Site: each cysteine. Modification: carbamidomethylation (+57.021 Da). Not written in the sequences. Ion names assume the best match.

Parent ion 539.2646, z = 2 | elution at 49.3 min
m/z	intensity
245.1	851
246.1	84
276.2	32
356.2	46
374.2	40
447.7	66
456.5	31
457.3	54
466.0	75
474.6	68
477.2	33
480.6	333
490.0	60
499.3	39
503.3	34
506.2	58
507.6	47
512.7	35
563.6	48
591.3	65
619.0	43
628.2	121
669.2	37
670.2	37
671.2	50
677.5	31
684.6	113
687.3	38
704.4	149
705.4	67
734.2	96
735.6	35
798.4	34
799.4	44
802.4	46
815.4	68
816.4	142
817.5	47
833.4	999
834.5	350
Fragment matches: {"245.1": "y2 +PE", "374.2": "y3 +E", "802.4": "y7", "276.2": "b2 +FK", "477.2": "b4 +NS", "591.3": "b5 +N", "704.4": "b6 +L", "833.4": "b7 +E", "356.2": "y3-H2O", "687.3": "b6-NH3", "815.4": "b7-H2O", "816.4": "b7-NH3", "705.4": "b6 M+1", "817.5": "b7-NH3 M+1", "834.5": "b7 M+1"}
Top hit: FKNSNLEPE (confidence 0.99)
Chemical formula: C47H72N12O17; Theoretical neutral mass: 1076.5138 Da; Precursor error: +0.7 ppm; Cleavages seen: 5 of 8; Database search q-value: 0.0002; Protein: Protein phosphatase 2C homolog 3 (ptc3, Q09173); Organism: Schizosaccharomyces pombe; Stretches of unproven order: F1-K2, N3-S4, P8-E9

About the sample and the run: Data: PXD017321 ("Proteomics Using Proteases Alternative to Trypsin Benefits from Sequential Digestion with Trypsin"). The origin of the sample is Schizosaccharomyces pombe OY26. Experimental condition: strain: oy26; material: whole cell lysate; extract: in-gel digest with GluC. Enzymatic digestion was performed using Glu-C. The instrument was LTQ Orbitrap Elite, and the fragmentation method was CID. Low-resolution MS/MS; allow 0.5 m/z on fragment masses.